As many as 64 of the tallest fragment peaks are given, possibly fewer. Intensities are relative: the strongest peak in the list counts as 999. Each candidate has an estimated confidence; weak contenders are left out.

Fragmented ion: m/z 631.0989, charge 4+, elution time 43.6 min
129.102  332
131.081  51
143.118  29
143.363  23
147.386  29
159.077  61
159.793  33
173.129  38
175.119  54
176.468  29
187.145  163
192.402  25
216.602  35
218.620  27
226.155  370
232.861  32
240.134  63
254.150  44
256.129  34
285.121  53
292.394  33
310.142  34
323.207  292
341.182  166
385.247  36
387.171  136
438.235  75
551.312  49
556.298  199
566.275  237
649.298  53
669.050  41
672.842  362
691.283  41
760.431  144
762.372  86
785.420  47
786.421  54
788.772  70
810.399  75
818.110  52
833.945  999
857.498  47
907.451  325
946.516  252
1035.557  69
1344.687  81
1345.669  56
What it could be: {"ASSGITIPKPPKPPDKPLMPYMR": "almost certain, 99%"}
Modifications: none
Calculated monoisotopic mass: 2520.3597 Da
Error: +2.7 ppm
Share of listed intensity explained: 69%
Bonds covered: 11 of 22
Taxon: Homo sapiens
Measured neutral mass: 2520.366 Da
Stretches of unproven order: A1-S2, S3-T6, P8-K9, P11-K12, P13-D15, L18-M19, P20-M22
Labelled peaks: {"833.945": "y14 2+", "226.155": "PK internal", "672.842": "y11 2+", "907.451": "y7", "323.207": "PKP internal", "946.516": "y16 2+", "566.275": "y4", "556.298": "y14 3+", "341.182": "PDK internal", "1344.687": "y11", "438.235": "KPPD internal", "810.399": "y6", "1035.557": "y8", "159.077": "b2", "175.119": "y1", "285.121": "b4-H2O", "131.081": "a2", "785.420": "y13 2+", "669.050": "y17 3+", "385.247": "GITI internal", "310.142": "PPD internal"}

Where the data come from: Taxon: Homo sapiens. Fragmentation was carried out by HCD.